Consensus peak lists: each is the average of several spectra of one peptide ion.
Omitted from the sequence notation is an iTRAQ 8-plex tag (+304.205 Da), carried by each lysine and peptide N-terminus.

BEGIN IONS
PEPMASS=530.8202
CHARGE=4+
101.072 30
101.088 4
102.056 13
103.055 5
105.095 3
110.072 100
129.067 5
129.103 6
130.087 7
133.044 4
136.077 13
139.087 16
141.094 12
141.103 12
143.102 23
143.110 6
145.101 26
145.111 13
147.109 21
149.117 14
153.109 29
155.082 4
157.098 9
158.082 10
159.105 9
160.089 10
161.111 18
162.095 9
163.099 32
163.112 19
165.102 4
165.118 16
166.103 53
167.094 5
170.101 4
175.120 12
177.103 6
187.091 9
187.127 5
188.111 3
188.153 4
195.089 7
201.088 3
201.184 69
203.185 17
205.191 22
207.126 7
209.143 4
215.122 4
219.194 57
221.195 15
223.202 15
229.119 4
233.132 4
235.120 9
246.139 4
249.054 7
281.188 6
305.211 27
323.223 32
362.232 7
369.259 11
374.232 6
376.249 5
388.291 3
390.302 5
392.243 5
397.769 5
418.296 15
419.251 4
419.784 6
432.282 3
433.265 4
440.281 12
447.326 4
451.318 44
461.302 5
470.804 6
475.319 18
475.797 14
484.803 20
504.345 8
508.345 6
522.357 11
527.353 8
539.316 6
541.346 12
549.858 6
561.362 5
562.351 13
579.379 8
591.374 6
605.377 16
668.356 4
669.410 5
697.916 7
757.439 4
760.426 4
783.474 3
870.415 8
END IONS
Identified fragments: 451.318 -> y1, 101.072 -> imm. Q, 305.211 -> whole tag, 484.803 -> b4++, 605.377 -> b6++, 475.797 -> b4-H2O++, 562.351 -> y2-NH3, 541.346 -> b5++, 369.259 -> b1++, 579.379 -> y2, 697.916 -> b8++, 392.243 -> y4++, 669.410 -> b7++, 397.769 -> b2++, 561.362 -> y2-H2O, 783.474 -> y4, 432.282 -> b3-H2O++
Top hit: KGSSLQQGFQK, high
Calculated mass: 2119.2518 Da
Intensity explained: 18%
Cleavages seen: 9 of 10
Species: Escherichia coli
Stretches of unproven order: none

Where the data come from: Taxon: Escherichia coli. Peptides were fragmented with HCD.